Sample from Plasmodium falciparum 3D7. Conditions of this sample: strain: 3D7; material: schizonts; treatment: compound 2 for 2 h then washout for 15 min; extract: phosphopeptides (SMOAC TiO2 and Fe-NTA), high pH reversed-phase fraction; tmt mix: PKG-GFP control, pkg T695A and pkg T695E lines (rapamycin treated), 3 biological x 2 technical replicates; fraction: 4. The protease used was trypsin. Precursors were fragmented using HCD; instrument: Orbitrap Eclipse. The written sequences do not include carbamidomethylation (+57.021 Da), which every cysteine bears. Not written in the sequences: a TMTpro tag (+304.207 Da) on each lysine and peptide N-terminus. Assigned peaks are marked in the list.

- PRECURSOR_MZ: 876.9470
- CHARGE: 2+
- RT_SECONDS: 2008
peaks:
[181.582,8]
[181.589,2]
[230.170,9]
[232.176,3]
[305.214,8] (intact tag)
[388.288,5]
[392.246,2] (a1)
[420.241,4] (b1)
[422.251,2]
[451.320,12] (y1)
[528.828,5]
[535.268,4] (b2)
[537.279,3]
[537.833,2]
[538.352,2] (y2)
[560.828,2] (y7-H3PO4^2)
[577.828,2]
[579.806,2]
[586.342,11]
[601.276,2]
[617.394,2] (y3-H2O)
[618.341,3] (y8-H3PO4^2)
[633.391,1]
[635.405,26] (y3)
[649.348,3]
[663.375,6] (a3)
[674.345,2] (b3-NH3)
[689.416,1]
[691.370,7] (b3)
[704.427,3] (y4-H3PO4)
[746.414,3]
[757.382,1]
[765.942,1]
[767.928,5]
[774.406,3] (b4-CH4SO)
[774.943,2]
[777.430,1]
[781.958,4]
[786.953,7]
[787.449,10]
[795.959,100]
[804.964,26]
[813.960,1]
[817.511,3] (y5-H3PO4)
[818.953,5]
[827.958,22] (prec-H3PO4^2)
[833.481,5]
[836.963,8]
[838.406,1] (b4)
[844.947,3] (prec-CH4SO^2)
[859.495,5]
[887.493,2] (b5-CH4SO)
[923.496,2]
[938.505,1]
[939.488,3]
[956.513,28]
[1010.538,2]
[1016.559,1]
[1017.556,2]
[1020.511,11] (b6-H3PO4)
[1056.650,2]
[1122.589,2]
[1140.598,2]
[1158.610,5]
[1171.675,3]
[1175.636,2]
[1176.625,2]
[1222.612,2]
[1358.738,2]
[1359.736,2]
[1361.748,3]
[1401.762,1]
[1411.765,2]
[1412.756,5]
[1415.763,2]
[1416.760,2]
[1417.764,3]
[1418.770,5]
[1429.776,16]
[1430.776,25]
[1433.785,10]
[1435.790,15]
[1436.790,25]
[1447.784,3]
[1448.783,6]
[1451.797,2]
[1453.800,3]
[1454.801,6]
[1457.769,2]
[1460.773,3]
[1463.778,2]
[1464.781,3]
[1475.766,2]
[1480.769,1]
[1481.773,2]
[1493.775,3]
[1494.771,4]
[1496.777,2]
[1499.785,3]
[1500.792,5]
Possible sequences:
* DDRM(+15.99)IS(+79.97)PSK - 0.99
Elemental formula: C58[13C]14H124N15[15N]4O26PS; Theoretical neutral mass: 1751.8774 Da; Backbone bonds with an ion: 7 of 8; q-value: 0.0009; Protein: Uncharacterized protein (PF3D7_0704300, A0A143ZVW7); Residues: 1240-1248; Taxon: Plasmodium falciparum; Measured neutral mass: 1751.879 Da